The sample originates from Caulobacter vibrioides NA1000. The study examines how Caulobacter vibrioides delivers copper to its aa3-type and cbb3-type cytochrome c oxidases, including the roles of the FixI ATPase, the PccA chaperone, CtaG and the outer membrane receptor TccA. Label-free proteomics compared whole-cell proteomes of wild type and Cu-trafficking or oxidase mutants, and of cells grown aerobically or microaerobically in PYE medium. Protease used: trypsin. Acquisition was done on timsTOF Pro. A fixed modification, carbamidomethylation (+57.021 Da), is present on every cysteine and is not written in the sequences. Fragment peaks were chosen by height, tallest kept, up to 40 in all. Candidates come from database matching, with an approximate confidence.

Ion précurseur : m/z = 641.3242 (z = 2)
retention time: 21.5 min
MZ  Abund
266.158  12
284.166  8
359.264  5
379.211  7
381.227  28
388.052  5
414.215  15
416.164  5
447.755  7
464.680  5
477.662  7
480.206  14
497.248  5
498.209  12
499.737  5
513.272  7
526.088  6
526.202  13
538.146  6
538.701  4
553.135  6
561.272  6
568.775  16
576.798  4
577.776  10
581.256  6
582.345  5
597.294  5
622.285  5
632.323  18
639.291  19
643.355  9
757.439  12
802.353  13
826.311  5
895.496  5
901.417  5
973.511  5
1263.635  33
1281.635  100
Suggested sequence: EMQHLYVPHK (uncertain); or EMQHIYVPHK (uncertain)
Measured neutral mass: 1280.634 Da
Ions assigned (top candidate): 1281.635 (parent); 381.227 (y3); 639.291 (b5); 632.323 (parent-H2O++); 526.202 (b4); 802.353 (b6); 266.158 (y2-H2O); 498.209 (a4); 643.355 (y5); 284.166 (y2); 901.417 (b7); 499.737 (b8++); 497.248 (internal YVPH); 576.798 (y9++)